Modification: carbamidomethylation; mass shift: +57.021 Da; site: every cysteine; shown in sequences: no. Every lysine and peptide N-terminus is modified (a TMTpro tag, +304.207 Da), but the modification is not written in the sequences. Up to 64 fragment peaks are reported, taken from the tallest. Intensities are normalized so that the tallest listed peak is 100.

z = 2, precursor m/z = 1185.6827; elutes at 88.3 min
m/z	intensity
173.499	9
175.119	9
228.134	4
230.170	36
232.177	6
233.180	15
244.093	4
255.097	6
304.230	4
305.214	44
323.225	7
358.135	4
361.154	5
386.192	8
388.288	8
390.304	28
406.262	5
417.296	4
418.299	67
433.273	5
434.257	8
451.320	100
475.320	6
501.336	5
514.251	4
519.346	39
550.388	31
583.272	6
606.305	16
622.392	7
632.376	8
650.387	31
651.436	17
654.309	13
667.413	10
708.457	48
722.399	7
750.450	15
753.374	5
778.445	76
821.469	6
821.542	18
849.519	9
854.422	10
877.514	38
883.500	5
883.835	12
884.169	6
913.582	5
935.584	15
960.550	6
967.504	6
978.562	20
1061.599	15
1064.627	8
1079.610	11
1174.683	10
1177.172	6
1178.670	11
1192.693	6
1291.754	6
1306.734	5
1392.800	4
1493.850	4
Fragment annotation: 451.32 is y1; 550.39 is y2; 651.44 is y3; 708.46 is y4; 821.54 is y5; 935.58 is y6; 1064.63 is y7; 1178.67 is y8; 1291.75 is y9; 1392.80 is y10; 1493.85 is y11; 418.30 is b1; 519.35 is b2; 650.39 is b3; 778.45 is b4; 877.51 is b5; 978.56 is b6; 1079.61 is b7; 1192.69 is b8; 1306.73 is b9; 501.34 is b2-H2O; 632.38 is b3-H2O; 960.55 is b6-H2O; 1061.60 is b7-H2O; 1174.68 is b8-H2O; 390.30 is a1; 622.39 is a3; 750.45 is a4; 849.52 is a5; 1177.17 is parent-NH3++; 228.13 is int. QV; 244.09 is int. NE; 358.14 is int. NEN; 361.15 is int. TMQ; 305.21 is tag ion
Peptide call: LTMQVTTLNENLGTVK - 0.99
Modifications: only the fixed ones; Elemental formula: C91[13C]14H182N22[15N]4O32S; Precursor mass error: +1.0 ppm; Share of listed intensity explained: 75%; Bond coverage: 15 of 15; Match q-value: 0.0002; Source protein: Early endosome antigen 1 (Eea1, A0A8I6AIN6)

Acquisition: The material is from Rattus norvegicus. Conditions of this sample: material: whole brain. The digestion used trypsin. Setup: Orbitrap Fusion, HCD.